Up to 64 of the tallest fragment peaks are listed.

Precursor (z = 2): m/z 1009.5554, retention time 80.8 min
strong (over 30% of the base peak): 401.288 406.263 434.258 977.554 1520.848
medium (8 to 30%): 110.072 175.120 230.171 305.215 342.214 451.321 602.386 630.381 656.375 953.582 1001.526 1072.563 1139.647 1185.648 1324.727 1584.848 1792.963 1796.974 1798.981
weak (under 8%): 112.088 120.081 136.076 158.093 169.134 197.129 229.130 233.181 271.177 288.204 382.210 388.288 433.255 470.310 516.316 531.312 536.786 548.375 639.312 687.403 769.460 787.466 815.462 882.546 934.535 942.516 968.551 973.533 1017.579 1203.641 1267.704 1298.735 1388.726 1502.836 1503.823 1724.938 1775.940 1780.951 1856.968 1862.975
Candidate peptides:
- [TMTpro]-EPVGQGEALLGM[Oxidation]DLLR | 99%
Calculated monoisotopic mass: 2017.0839 Da | Precursor mass error: +6.1 ppm | Cleavages seen: 13 of 15 | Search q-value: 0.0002 | Protein: Secernin-2 (Scrn2, Q8VCA8) | Protein positions: 104-119 | Protein's organism: Mus musculus
Assignments:
112.088 → immonium R-NH3
158.093 → y_1-NH3+
169.134 → internal PV-CO
175.120 → y_1+
197.129 → internal PV
271.177 → y_2-NH3+
288.204 → y_2+
305.215 → whole tag
382.210 → internal PVGQ
401.288 → y_3+
406.263 → a_1+
434.258 → b_1+
516.316 → y_4+
531.312 → b_2+
602.386 → a_3+
630.381 → b_3+
656.375 → y_6-CH4SO+
687.403 → b_4+
769.460 → y_7-CH4SO+
787.466 → a_5+
815.462 → b_5+
882.546 → y_8-CH4SO+
953.582 → y_9-CH4SO+
973.533 → a_7+
977.554 → precursor-CH4SO++
1001.526 → b_7+
1017.579 → y_9+
1072.563 → b_8+
1139.647 → y_11-CH4SO+
1185.648 → b_9+
1203.641 → y_11+
1267.704 → y_12-CH4SO+
1298.735 → b_10+
1324.727 → y_13-CH4SO+
1388.726 → y_13+
1520.848 → y_15-CH4SO+
1584.848 → y_15+

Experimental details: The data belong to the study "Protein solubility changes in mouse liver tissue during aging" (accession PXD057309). Organism of origin: Mus musculus. Liver fractions run on short gels, in-gel trypsin digestion, TMT 18-plex labelling, pooled, basic pH reverse-phase offline fractionation, nano C18 acidic LC-MS/MS (90 min) in data-dependent HCD mode. The sample: run type: fraction series; material: liver; fraction: 40. The digesting enzyme was trypsin. Acquisition: HCD on Orbitrap Exploris 480.